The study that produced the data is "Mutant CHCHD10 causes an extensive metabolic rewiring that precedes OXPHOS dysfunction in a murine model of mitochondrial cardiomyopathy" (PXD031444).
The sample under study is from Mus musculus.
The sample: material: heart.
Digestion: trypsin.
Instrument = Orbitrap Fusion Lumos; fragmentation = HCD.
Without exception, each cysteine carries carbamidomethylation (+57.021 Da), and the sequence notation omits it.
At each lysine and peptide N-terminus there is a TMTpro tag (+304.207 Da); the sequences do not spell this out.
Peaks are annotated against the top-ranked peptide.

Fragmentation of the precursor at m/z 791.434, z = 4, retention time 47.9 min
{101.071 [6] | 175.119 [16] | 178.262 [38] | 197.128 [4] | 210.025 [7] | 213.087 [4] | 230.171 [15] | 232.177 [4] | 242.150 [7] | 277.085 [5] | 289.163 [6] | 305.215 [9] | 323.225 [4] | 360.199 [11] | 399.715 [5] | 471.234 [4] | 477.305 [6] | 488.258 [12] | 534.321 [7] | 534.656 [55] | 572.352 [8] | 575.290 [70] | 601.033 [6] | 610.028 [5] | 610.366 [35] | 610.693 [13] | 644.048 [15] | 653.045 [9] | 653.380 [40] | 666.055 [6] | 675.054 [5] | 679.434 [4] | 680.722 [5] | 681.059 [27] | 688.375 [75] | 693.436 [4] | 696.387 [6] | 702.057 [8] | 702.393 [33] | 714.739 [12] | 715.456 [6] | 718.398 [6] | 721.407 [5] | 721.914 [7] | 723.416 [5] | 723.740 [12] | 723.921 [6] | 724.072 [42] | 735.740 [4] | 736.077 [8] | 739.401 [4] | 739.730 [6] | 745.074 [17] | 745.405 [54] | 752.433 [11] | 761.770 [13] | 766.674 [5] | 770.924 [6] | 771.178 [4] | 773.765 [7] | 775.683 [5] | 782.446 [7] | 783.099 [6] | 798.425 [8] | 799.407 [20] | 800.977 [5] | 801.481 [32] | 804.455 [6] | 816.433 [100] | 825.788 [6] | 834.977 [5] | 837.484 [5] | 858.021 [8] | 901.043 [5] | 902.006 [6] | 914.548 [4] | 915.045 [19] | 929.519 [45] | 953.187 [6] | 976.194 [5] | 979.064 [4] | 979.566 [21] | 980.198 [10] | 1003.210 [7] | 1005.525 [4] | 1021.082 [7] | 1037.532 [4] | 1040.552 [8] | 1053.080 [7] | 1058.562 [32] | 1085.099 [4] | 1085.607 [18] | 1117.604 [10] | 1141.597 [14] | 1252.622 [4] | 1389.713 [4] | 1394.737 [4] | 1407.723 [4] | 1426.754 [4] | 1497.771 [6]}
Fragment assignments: immonium Q (101.071), y1 (175.119), int(IQ) (242.150), int(EM(ox)) (277.085), y2 (289.163), intact tag (305.215), y3 (360.199), y7-H2O^2 (399.715), y4-NH3 (471.234), b4^3 (477.305), y4 (488.258), b6^3 (534.656), b7^3 (572.352), y5 (575.290), b8^3 (610.366), b9^3 (653.380), y6 (688.375), b10^3 (702.393), b4^2 (715.456), b11^3 (745.405), b12^3 (783.099), y7-H2O (798.425), y7-NH3 (799.407), b6^2 (801.481), y7 (816.433), b13^3 (825.788), b7^2 (858.021), b8^2 (915.045), y8 (929.519), b9^2 (979.566), y9-H2O (1040.552), b10^2 (1053.080), y9 (1058.562), b11^2 (1117.604), y10-CH4SO (1141.597), y13-CH4SO (1497.771)
Best match: KKMEGDLNEM(ox)EIQLSQANR, probability 99%
Intensity explained: 61%; Bonds covered: 14 of 18; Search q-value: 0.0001; Neutral mass: 3161.707 Da; Residues whose order the peaks leave open: K1-E4, G5-D6